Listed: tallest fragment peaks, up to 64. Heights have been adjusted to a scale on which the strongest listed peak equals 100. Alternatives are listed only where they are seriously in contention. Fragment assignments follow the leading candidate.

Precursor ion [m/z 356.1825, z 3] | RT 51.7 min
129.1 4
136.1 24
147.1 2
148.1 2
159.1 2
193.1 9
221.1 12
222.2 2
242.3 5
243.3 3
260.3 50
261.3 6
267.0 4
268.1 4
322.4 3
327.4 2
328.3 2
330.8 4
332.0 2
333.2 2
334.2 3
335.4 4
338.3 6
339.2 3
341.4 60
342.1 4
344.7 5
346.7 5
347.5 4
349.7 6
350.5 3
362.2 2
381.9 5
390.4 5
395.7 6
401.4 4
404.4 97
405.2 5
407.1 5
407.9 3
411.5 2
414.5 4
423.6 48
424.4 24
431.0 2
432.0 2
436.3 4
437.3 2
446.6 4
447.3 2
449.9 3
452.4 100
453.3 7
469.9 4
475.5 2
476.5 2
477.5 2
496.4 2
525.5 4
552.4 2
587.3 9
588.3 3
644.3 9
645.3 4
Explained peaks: immonium Y 136.1, y1 147.1, a2 193.1, b2 221.1, y2 260.3, b6(2+) 404.4, b3 407.1, y6(2+) 423.6, y7(2+) 452.4
Rank 1: YGWREDLK
How sure: 0.99
Precursor mass error: +1.2 ppm; Explained intensity: 56%; Bonds covered: 5 of 7; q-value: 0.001; Precursor neutral mass: 1065.526 Da

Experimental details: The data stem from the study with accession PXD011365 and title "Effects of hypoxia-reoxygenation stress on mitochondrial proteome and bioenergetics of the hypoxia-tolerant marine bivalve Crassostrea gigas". Material from Magallana gigas was analysed. Conditions of this sample: material: gill mitochondria; extract: phosphoprotein-enriched mitochondrial proteins. The proteins underwent trypsin digestion. The peptide ions were fragmented by CID. Fragments were measured at unit resolution, so match them within 0.5 m/z.